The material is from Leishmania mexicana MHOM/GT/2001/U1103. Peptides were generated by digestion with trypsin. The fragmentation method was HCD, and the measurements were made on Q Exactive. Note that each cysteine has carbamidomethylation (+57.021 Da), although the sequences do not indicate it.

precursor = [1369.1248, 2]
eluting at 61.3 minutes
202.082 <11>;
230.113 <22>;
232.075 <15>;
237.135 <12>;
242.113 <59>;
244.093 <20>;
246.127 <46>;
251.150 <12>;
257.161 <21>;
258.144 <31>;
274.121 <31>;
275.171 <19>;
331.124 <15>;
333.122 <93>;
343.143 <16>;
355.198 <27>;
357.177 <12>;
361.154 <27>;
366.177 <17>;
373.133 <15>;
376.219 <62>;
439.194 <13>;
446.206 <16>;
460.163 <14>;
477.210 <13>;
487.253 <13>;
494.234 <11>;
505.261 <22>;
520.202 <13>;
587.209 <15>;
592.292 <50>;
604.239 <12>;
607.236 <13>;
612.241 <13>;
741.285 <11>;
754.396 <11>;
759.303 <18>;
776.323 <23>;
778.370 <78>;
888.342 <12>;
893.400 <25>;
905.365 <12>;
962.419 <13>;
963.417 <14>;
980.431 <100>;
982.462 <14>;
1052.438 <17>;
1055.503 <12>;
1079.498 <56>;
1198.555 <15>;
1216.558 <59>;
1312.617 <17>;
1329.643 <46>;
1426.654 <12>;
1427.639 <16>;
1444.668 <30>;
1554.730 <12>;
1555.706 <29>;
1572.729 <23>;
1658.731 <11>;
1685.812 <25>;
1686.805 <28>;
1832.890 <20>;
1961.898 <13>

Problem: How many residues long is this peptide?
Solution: It contains 23 residues.

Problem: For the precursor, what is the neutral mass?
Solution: Taking the proton mass 1.00728 off the m/z and then multiplying by 2 gives 2736.235 Da.

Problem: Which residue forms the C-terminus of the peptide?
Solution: The residue is lysine (K).

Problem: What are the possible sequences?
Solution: TACLSNEEFIQDLHVSDWSETQK
How sure: 99%
Alternatives: none close

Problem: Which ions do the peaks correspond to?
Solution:
  980.431 y(8)
  333.122 b(3)
  778.370 y(6)
  376.219 y(3)
  1216.558 y(10)
  1079.498 y(9)
  592.292 y(5)
  1329.643 y(11)
  246.127 internal-CL-CO
  258.144 y(2)-NH3
  274.121 internal-CL
  1444.668 y(12)
  1555.706 y(13)-NH3
  1686.805 y(14) isotope
  361.154 internal-CLS
  893.400 y(7)
  1685.812 y(14)
  1572.729 y(13)
  776.323 b(7)
  505.261 y(4)
  230.113 internal-TQ
  257.161 y(2)-H2O
  244.093 internal-NE
  1832.890 y(15)
  275.171 y(2)
  759.303 b(7)-NH3
  1312.617 y(11)-NH3
  1052.438 b(9)
  366.177 internal-DLH
  343.143 internal-CLS-H2O
  1427.639 y(12)-NH3
  446.206 b(4)
  331.124 internal-SNE
  373.133 internal-NEE
  1198.555 y(10)-H2O
  232.075 internal-AC
  963.417 y(8)-H2O isotope
  439.194 internal-HVSD
  487.253 y(4)-H2O
  962.419 y(8)-H2O
  520.202 internal-NEEF
  237.135 internal-HV
  888.342 b(8)-NH3
  905.365 b(8)
  251.150 internal-LH
  1426.654 y(12)-H2O
  1554.730 y(13)-H2O
  357.177 internal-IQD
  494.234 internal-QDLH
  202.082 internal-SN

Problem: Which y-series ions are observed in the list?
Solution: y2, y3, y4, y5, y6, y7, y8, y9, y10, y11, y12, y13, y14 and y15.

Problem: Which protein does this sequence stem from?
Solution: Paraflagellar rod protein 2C (LMXM_16_1430, E9AQV6), residues 111 to 133.

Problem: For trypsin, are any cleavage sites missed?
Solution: No, none.

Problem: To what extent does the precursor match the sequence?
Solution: m/z (calc) = 1369.1241; error = +0.5 ppm.